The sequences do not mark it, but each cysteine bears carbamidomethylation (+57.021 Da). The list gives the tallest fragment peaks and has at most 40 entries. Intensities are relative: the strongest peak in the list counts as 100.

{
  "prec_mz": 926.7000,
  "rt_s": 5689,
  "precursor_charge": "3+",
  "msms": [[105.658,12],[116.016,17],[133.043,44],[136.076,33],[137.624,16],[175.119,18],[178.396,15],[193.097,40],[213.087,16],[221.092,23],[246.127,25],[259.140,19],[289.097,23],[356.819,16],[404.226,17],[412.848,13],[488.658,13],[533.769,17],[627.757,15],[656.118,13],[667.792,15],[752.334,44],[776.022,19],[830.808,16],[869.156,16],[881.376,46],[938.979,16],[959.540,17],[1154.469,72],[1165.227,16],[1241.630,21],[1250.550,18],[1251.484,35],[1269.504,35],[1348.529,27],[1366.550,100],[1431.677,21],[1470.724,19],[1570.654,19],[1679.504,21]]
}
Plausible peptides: {"GYLDQNCQCICPDGSEECTSGATR": "fairly confident, 90%"}
Modifications: only the fixed ones
Chemical formula: C107H168N34O45S4
Error: -0.1 ppm
Share of listed intensity explained: 59%
Cleavages seen: 8 of 23
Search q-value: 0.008
Protein's organism: Mytilus galloprovincialis
Order not fixed by the main ion series: G1-Y2, L3-C11, G14-E16, C18-S20, G21-T23
Marked peaks: y13 (1366.550); y11 (1154.469); y8 (881.376); y7 (752.334); immonium C(cam) (133.043); a2 (193.097); y12-H2O (1251.484); y12 (1269.504); immonium Y (136.076); y13-H2O (1348.529); internal-CQ (289.097); b2 (221.092); y2-NH3 (259.140); y1 (175.119); y4 (404.226); internal-PD (213.087)

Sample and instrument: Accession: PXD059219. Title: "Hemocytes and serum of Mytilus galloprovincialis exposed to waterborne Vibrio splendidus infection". The sample was sourced from Mytilus galloprovincialis. Proteins were cut into peptides with trypsin. The instrument used was LTQ Orbitrap Elite.